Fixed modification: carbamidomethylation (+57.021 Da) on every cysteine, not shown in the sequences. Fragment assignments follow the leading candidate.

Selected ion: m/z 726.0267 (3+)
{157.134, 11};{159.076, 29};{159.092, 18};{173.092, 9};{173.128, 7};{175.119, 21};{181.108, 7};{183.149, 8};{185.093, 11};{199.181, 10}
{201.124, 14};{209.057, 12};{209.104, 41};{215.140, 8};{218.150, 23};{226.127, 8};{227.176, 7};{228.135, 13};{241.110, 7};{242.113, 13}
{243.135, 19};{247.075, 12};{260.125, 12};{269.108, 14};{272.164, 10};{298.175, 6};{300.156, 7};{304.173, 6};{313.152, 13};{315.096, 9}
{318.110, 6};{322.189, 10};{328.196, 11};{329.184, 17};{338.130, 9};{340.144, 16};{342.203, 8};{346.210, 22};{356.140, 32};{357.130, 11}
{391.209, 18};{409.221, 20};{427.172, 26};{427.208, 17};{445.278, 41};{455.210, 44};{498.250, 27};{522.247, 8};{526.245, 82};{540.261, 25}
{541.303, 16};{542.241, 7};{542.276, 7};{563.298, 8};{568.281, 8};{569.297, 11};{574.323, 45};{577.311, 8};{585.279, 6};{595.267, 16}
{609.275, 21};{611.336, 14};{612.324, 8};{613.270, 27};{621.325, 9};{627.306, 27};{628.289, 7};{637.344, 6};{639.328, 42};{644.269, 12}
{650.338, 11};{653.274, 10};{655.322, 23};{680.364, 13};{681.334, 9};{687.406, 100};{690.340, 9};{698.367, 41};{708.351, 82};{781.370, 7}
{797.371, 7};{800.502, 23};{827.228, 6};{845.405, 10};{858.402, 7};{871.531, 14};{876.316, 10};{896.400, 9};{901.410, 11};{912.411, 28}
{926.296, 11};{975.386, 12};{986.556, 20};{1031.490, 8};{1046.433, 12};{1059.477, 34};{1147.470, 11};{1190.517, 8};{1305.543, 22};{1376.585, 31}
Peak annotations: 687.406 [y6]; 574.323 [y5]; 445.278 [y4]; 1059.477 [b10]; 1376.585 [b13]; 159.076 [b2]; 912.411 [b9]; 218.150 [y2]; 346.210 [y3]; 1305.543 [b12]; 409.221 [int AVTH]; 986.556 [y9]; 329.184 [y3-NH3]; 871.531 [y8]; 201.124 [y2-NH3]; 242.113 [b3-H2O]; 313.152 [b4-H2O]; 260.125 [b3]; 644.269 [b12-H2O++]; 328.196 [y3-H2O]; 272.164 [int TAV]; 653.274 [b12++]; 690.340 [y12++]; 1190.517 [b11]; 342.203 [int LEV]; 300.156 [int DAI]; 797.371 [b8]; 318.110 [int MDA]
Best hit: SATAVTHEDFMDAILEVQAK (99%)
Mods: none | Chemical formula: C94H150N24O33S | Calculated monoisotopic mass: 2175.0518 Da | Precursor mass error: +3.0 ppm | Matched intensity: 34% | Bond coverage: 13 of 19 | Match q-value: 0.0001 | Species: Bombyx mori

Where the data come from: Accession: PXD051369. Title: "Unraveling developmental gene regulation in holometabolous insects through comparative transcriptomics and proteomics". Derived from Bombyx mori. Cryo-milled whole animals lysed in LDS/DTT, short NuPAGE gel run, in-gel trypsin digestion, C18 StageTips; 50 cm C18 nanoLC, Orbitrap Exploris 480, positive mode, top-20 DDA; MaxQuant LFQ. Experimental condition: material: whole animal; time: egg, freshly laid (white); stage: egg. The peptides come from proteins digested with trypsin. Which instrument and fragmentation? Orbitrap Exploris 480 and HCD.